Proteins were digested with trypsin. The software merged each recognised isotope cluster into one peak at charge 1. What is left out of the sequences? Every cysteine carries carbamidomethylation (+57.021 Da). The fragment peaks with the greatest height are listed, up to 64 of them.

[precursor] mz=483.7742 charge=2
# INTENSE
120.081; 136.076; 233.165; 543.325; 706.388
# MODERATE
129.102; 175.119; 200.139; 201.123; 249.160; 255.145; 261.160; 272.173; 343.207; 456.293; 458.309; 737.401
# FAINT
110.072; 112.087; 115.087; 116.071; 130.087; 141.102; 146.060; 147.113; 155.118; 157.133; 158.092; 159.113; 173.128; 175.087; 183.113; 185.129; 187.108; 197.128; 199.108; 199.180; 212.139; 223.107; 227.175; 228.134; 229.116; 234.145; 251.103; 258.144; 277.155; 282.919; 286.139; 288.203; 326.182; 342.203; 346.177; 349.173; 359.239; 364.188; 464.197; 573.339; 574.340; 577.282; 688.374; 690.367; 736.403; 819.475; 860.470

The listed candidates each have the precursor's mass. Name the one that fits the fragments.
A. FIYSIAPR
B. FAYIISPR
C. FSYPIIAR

Best fit: A

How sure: high, 99%
Peak annotations: 175.119 y(1), 272.173 y(2), 343.207 y(3), 456.293 y(4), 543.325 y(5), 706.388 y(6), 819.475 y(7), 261.160 b(2), 158.092 y(1)-NH3, 255.145 y(2)-NH3, 326.182 y(3)-NH3, 688.374 y(6)-H2O, 233.165 a(2), 157.133 int. IA-CO, 173.128 int. SI-CO, 183.113 int. SI-H2O, 185.129 int. IA, 201.123 int. SI, 223.107 int. YS-CO, 249.160 int. IY-CO, 251.103 int. YS, 277.155 int. IY, 346.177 int. IYS-H2O, 364.188 int. IYS, 112.087 imm R-NH3, 120.081 imm F, 136.076 imm Y